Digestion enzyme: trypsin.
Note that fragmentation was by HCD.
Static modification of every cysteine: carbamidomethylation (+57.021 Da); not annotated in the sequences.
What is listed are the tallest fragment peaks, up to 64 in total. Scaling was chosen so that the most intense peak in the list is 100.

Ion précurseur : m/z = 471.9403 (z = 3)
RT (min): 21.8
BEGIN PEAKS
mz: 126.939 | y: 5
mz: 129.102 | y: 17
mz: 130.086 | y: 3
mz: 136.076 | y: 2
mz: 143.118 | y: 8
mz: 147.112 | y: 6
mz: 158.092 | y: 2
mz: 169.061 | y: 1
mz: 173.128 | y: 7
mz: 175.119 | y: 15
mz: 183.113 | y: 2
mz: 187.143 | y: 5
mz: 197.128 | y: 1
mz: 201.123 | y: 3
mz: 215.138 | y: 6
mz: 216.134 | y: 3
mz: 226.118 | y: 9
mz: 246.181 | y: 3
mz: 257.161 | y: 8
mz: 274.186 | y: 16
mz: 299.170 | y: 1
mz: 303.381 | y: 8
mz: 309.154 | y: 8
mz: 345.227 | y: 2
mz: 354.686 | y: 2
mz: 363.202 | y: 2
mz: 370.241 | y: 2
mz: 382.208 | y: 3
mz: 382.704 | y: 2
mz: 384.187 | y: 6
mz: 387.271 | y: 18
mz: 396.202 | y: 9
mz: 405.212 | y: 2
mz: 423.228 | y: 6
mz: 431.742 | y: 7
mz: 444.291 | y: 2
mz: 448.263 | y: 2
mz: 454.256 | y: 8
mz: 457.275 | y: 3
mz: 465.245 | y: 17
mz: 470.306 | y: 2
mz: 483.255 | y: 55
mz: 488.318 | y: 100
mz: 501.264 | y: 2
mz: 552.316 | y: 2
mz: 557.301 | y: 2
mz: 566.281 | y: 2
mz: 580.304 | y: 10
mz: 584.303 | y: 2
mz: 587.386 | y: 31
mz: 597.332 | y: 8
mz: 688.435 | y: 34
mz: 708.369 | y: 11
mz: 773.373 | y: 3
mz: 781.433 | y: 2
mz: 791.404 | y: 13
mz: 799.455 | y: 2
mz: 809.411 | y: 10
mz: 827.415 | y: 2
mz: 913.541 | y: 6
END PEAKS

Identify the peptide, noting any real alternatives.
EGSKVPQTVTLVR (confidence 0.99)

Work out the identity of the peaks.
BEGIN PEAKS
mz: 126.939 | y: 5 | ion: ?
mz: 129.102 | y: 17 | ion: ?
mz: 130.086 | y: 3 | ion: ?
mz: 136.076 | y: 2 | ion: ?
mz: 143.118 | y: 8 | ion: ?
mz: 147.112 | y: 6 | ion: ?
mz: 158.092 | y: 2 | ion: y1-17
mz: 169.061 | y: 1 | ion: b2-18
mz: 173.128 | y: 7 | ion: internal TV-28
mz: 175.119 | y: 15 | ion: y1
mz: 183.113 | y: 2 | ion: internal TV-18
mz: 187.143 | y: 5 | ion: internal TL-28
mz: 197.128 | y: 1 | ion: internal VP
mz: 201.123 | y: 3 | ion: internal TV
mz: 215.138 | y: 6 | ion: internal TL
mz: 216.134 | y: 3 | ion: internal SK
mz: 226.118 | y: 9 | ion: internal PQ
mz: 246.181 | y: 3 | ion: ?
mz: 257.161 | y: 8 | ion: y2-17
mz: 274.186 | y: 16 | ion: y2
mz: 299.170 | y: 1 | ion: ?
mz: 303.381 | y: 8 | ion: ?
mz: 309.154 | y: 8 | ion: ?
mz: 345.227 | y: 2 | ion: ?
mz: 354.686 | y: 2 | ion: b7-18^2
mz: 363.202 | y: 2 | ion: ?
mz: 370.241 | y: 2 | ion: y3-17
mz: 382.208 | y: 3 | ion: ?
mz: 382.704 | y: 2 | ion: ?
mz: 384.187 | y: 6 | ion: b4-18
mz: 387.271 | y: 18 | ion: y3
mz: 396.202 | y: 9 | ion: ?
mz: 405.212 | y: 2 | ion: b8-18^2
mz: 423.228 | y: 6 | ion: ?
mz: 431.742 | y: 7 | ion: ?
mz: 444.291 | y: 2 | ion: ?
mz: 448.263 | y: 2 | ion: ?
mz: 454.256 | y: 8 | ion: ?
mz: 457.275 | y: 3 | ion: y8^2
mz: 465.245 | y: 17 | ion: ?
mz: 470.306 | y: 2 | ion: y4-18
mz: 483.255 | y: 55 | ion: b5-18
mz: 488.318 | y: 100 | ion: y4
mz: 501.264 | y: 2 | ion: b5
mz: 552.316 | y: 2 | ion: ?
mz: 557.301 | y: 2 | ion: ?
mz: 566.281 | y: 2 | ion: ?
mz: 580.304 | y: 10 | ion: b6-18
mz: 584.303 | y: 2 | ion: ?
mz: 587.386 | y: 31 | ion: y5
mz: 597.332 | y: 8 | ion: ?
mz: 688.435 | y: 34 | ion: y6
mz: 708.369 | y: 11 | ion: b7-18
mz: 773.373 | y: 3 | ion: ?
mz: 781.433 | y: 2 | ion: ?
mz: 791.404 | y: 13 | ion: ?
mz: 799.455 | y: 2 | ion: ?
mz: 809.411 | y: 10 | ion: b8-18
mz: 827.415 | y: 2 | ion: ?
mz: 913.541 | y: 6 | ion: y8
END PEAKS

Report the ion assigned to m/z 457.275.
mz=457.275; ion=y8^2; description=the last 8 residues (PQTVTLVR), charge 2+